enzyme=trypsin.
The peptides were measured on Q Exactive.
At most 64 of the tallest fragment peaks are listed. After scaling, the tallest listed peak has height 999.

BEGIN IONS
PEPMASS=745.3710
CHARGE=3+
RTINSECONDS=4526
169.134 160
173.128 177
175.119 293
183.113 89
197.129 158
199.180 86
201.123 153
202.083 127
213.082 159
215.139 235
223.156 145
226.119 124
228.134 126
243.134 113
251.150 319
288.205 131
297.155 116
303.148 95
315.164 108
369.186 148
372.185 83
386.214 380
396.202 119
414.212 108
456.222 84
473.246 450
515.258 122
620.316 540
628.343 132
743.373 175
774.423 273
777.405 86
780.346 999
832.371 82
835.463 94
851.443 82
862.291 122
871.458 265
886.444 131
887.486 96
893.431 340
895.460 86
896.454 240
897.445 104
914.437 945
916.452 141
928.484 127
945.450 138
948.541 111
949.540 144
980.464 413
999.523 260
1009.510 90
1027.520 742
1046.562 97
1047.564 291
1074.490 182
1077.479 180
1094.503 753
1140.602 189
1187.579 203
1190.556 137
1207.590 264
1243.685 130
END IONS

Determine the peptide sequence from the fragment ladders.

Charge 3+ and m/z 745.3710 put the neutral mass of the precursor at 2233.091 Da.

We read the y series from the C-terminus, starting from water plus a proton (19.018):
y1 175.119: +156.101 = R
y3 386.214: +211.095 = possibly N + P
y4 473.246: +87.032 = S
y5 620.316: +147.070 = F
y6 780.346: +160.030 = C(+57.02)
y7 893.431: +113.085 = L/I
y8 980.464: +87.033 = S
y9 1094.503: +114.039 = N
y10 1207.590: +113.087 = L/I
Subtract the last y ion from the whole peptide (MH+): 1026.51 = a gap of unknown composition

b fragments, read from the N-terminus, starting with one proton (1.007):
b2 251.150: +250.143 = possibly H + L/I
b3 414.212: +163.062 = Y
b4 515.258: +101.046 = T
b5 628.343: +113.085 = L/I
b6 743.373: +115.030 = D
b ion 914.437: +171.064 = possibly G + N
b ion 1027.520: +113.083 = L/I
b ion 1140.602: +113.082 = L/I

Together the steps give <250.143>YTLD<171.064>LLNSLC(cam)FS<211.095>R, with each open stretch written as its mass. Any L could be I.

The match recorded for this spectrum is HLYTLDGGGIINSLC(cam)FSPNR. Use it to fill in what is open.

250.143 Da is HL, whose residues add up to 250.143.
171.064 Da is GGG, whose residues add up to 171.064.
211.095 Da is PN, whose residues add up to 211.096.
Whole peptide: calculated 2233.095 Da, measured 2233.091.

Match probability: 99%
Peaks accounted for:
173.128	int. SL-CO
175.119	y1
183.113	int. SL-H2O
197.129	int. TL-H2O
201.123	int. SL
202.083	int. NS
215.139	int. TL
223.156	a2
228.134	int. IN
251.150	b2
297.155	int. INS-H2O
315.164	int. INS
369.186	y3-NH3
372.185	b6^2+
386.214	y3
396.202	b3-H2O
414.212	b3
456.222	y4-NH3
473.246	y4
515.258	b4
620.316	y5
628.343	b5
743.373	b6
780.346	y6
886.444	a9
893.431	y7
914.437	b9
980.464	y8
999.523	a10
1009.510	b10-H2O
1027.520	b10
1077.479	y9-NH3
1094.503	y9
1140.602	b11
1190.556	y10-NH3
1207.590	y10